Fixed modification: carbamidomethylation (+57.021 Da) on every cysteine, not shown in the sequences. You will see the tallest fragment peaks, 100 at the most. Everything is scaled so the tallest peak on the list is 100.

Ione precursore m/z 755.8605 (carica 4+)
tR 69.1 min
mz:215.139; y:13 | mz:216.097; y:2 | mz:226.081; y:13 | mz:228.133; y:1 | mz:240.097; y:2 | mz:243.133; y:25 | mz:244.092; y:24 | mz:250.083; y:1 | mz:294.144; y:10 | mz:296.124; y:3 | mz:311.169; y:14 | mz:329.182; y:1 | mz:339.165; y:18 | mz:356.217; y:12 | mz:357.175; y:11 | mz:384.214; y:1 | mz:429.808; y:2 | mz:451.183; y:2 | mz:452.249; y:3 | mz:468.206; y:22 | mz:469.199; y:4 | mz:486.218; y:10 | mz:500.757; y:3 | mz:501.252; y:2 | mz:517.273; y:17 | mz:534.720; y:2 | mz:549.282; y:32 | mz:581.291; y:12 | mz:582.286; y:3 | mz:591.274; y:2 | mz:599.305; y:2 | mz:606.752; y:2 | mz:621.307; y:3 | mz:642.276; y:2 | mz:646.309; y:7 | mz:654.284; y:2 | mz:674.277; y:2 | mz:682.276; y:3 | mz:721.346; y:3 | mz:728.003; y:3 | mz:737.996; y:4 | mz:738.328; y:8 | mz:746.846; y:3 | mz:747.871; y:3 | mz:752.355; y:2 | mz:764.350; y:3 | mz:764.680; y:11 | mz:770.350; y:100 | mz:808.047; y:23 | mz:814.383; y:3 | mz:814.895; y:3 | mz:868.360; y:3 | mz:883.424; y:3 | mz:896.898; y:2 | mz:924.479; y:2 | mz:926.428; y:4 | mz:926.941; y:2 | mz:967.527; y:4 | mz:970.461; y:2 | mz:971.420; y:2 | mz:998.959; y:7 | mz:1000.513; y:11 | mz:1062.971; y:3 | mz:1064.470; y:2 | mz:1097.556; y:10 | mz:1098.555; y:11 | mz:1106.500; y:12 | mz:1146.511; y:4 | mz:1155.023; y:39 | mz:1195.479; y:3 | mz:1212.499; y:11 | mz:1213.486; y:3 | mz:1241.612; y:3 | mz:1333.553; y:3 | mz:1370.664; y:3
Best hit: ENIEIIPSEGSSHWAEGSPPEKEPSGTR, very high, 99%
Mods: none; Formula: C129H198N36O48; Error: -1.0 ppm; Cleavages seen: 16 of 27; Observed mass: 3019.413 Da
Ions assigned:
y5 517.273
y6 +E 646.309
y9 +PEK 1000.513
y9++ 500.757
y10 +P 1097.556
y10++ 549.282
y12 +GS 1241.612
y12++ 621.307
y13 +E 1370.664
y14++ +A 721.346
y15++ +W 814.383
y17++ +SH 926.428
y20++ +EGS 1062.971
y21++ +S 1106.500
y21+++ 737.996
y22++ +P 1155.023
y22+++ 770.350
y23+++ +I 808.047
b2 +EN 244.092
b3 +I 357.175
b4 +E 486.218
b5 +I 599.305
y22-NH3++ 1146.511
b2-H2O 226.081
b3-H2O 339.165
b4-H2O 468.206
b4-NH3 469.199
b5-H2O 581.291
b5-NH3 582.286
a2 216.097
a3 329.182
int(IE-CO) 215.139
int(NI) 228.133
int(IE) 243.133
int(IEI) 356.217
int(PPEK) 452.249
y21+++ isotope 738.328
y10 isotope 1098.555

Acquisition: Sample organism: Homo sapiens. Experimental condition: strain: K562; treatment: none (nuclear proteome); extract: nuclear extract, FASP digest; method: label-free, SAX fractionation; fraction: SAX pH 4. Protein digestion was performed with trypsin. The fragmentation method was HCD.